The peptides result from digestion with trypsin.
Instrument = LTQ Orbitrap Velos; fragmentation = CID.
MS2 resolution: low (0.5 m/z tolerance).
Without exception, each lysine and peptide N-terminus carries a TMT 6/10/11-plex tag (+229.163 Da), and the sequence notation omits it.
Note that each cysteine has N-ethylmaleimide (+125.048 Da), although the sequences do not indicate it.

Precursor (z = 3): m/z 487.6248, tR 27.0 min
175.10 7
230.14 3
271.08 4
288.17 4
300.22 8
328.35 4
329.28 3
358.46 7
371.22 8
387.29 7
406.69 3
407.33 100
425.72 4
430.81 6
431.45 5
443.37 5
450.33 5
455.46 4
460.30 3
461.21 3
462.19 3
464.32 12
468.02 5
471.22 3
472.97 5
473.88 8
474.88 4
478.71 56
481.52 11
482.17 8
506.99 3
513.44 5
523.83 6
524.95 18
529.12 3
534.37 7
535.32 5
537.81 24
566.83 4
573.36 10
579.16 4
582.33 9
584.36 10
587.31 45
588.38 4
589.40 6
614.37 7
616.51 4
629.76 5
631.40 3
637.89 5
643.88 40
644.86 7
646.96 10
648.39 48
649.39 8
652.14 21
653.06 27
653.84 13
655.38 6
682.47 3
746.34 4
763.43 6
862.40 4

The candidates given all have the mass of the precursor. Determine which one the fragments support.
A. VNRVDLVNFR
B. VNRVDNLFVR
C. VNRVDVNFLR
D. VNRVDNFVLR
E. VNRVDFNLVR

Chosen: D (VNRVDNFVLR). How many b and y ions match? 13 for A, 13 for B, 14 for C, 17 for D and 13 for E.

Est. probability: 0.99
Explained peaks:
ion	m/z
y1	175.10
y2	288.17
y3	387.29
b5(2+)	407.33
b2	443.37
b6(2+)	464.32
y4	534.37
b7(2+)	537.81
y9(2+)	566.83
b3-NH3	582.33
b8(2+)	587.31
b9(2+)	643.88
y5	648.39
y5 isotope	649.39
y6	763.43
y7	862.40